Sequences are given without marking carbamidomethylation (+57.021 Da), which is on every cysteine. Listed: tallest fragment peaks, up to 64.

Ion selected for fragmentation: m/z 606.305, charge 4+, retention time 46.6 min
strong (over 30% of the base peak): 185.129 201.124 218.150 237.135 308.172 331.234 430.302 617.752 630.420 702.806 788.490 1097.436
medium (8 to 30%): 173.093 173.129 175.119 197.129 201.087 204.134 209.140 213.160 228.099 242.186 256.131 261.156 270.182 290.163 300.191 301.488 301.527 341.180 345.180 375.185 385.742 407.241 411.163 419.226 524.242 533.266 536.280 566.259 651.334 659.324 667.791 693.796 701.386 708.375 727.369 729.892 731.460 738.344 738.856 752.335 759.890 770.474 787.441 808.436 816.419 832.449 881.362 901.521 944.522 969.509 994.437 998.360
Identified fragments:
308.172  b3+
702.806  b13++
788.490  y8+
331.234  y3+
185.129  internal LA
630.420  y6+
430.302  y4+
218.150  y2+
201.124  y2-NH3+
237.135  internal VH
407.241  b4+
752.335  b14++
881.362  b8+
770.474  y8-H2O+
290.163  b3-H2O+
411.163  internal HGTD
209.140  internal VH-CO
566.259  b10++
693.796  b13-H2O++
385.742  y8-H2O++
300.191  internal SLV
994.437  b9+
731.460  y7+
213.160  internal LV
536.280  b5+
901.521  y9-H2O+
Peptide: AVHVEDDDLHGTDVMGTSLVLAK
Match probability: 0.99
Competing matches: -
Calculated mass: 2421.1846 Da
Matched intensity: 57%
Cleavages seen: 14 of 22
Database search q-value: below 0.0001
Protein: Electron transfer flavoprotein subunit beta (OGH68_04230, A0ABY6I383)

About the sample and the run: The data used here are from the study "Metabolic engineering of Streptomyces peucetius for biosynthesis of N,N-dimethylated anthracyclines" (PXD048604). Organism(s): Streptomyces peucetius subsp. caesius. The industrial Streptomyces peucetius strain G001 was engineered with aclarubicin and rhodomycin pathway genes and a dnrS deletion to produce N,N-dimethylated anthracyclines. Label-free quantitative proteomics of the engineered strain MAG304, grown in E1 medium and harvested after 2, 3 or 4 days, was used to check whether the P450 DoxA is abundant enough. Enzyme used for proteolysis: trypsin. The fragmentation method was HCD, and the measurements were made on Q Exactive HF.